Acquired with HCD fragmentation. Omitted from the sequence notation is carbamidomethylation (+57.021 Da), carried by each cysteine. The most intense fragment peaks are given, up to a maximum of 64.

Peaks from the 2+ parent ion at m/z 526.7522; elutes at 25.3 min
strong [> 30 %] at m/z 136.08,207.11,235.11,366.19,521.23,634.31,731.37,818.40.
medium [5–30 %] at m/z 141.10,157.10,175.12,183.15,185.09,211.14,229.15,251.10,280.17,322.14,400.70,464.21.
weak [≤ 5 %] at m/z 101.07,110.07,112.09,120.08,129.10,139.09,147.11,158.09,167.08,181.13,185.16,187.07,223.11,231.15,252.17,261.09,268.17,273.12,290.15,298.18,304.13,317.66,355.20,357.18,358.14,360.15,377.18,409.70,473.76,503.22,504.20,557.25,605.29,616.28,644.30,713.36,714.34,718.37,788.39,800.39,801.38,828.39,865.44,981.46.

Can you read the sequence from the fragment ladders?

For precursor m/z 526.7522 and charge 2+: neutral mass 1051.490 Da.

The y series goes from the C-terminus, and its starting value is water plus a proton (19.018):
y1 175.12: +156.10 = R
y2 290.15: +115.03 = D
y3 377.18: +87.03 = S
y4 464.21: +87.03 = S
y5 521.23: +57.02 = G
y6 634.31: +113.08 = L/I
y7 731.37: +97.06 = P
y8 818.40: +87.03 = S
y9 981.46: +163.06 = Y
What is left from the last y ion to MH+: 71.04 = A

The b ions, taken from the N-terminus, build up from a proton (1.007):
b2 235.11: +234.10 = a gap consistent with A + Y, or F + S, or H + P
b3 322.14: +87.03 = S

It matches AYSPLGSSDR, which is 1051.493 Da by calculation. Telling L from I takes more than these masses.

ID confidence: firm
Annotated peaks: y1 175.12 | y2 290.15 | y3 377.18 | y4 464.21 | y5 521.23 | y6 634.31 | y6++ 317.66 | y7 731.37 | y7++ 366.19 | y8 818.40 | y8++ 409.70 | y9 981.46 | b2 235.11 | b3 322.14 | y1-NH3 158.09 | y2-NH3 273.12 | y3-NH3 360.15 | y5-H2O 503.22 | y5-NH3 504.20 | y7-H2O 713.36 | y7-NH3 714.34 | y7-H2O++ 357.18 | y8-H2O 800.39 | y8-NH3 801.38 | y8-H2O++ 400.70 | b3-H2O 304.13 | a2 207.11 | internal SP-CO 157.10 | internal SP-H2O 167.08 | internal PL-CO 183.15 | internal SP 185.09 | internal PL 211.14 | internal YS-CO 223.11 | internal YS 251.10 | internal PLG 268.17 | internal SPL-H2O 280.17 | internal SPL 298.18 | internal SPLG 355.20 | internal PLGSSD 557.25 | R-NH3 immonium 112.09 | Y immonium 136.08